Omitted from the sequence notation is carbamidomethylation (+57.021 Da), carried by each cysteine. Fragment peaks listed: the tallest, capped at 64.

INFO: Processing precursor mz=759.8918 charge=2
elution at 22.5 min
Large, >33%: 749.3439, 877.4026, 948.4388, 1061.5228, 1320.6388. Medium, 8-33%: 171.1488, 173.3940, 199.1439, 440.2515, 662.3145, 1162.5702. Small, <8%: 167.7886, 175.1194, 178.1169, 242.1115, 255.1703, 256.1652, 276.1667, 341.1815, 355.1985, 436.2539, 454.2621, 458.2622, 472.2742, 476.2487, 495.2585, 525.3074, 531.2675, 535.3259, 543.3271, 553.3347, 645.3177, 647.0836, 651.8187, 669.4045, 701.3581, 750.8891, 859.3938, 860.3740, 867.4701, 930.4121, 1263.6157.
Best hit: VVGTTIAQSGQ[+0.9840]AETR
How sure: 98%
Mods: deamidation on Q11
Elemental formula: C62H107N19O25
Calculated mass: 1517.7686 Da
Mass error: +0.3 ppm
Matched intensity: 82%
Backbone bonds with an ion: 11 of 14
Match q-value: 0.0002
Protein match: Uncharacterized protein (FEAC_28590, A0A0D8FT40)
Residues: 272-286
Taxon: Ferrimicrobium acidiphilum
Observed mass: 1517.769 Da
Residues the ladder does not order: G10-Q11, A12-E13
Ion assignments: 171.1488 -> a2, 175.1194 -> y1, 199.1439 -> b2, 256.1652 -> b3, 276.1667 -> y2, 440.2515 -> b5-18, 458.2622 -> b5, 476.2487 -> y4, 531.2675 -> y10^2, 553.3347 -> b6-18, 651.8187 -> y13-18^2, 662.3145 -> y6, 701.3581 -> y14-18^2, 749.3439 -> y7, 750.8891 -> p-18^2, 859.3938 -> y8-18, 860.3740 -> y8-17, 877.4026 -> y8, 948.4388 -> y9, 1061.5228 -> y10, 1162.5702 -> y11, 1263.6157 -> y12, 1320.6388 -> y13

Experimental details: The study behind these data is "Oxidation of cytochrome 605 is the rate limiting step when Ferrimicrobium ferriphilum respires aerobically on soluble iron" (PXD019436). The sample was prepared from Ferrimicrobium acidiphilum DSM 19497. Digestion: trypsin. Precursors were fragmented using HCD; instrument: Orbitrap Fusion.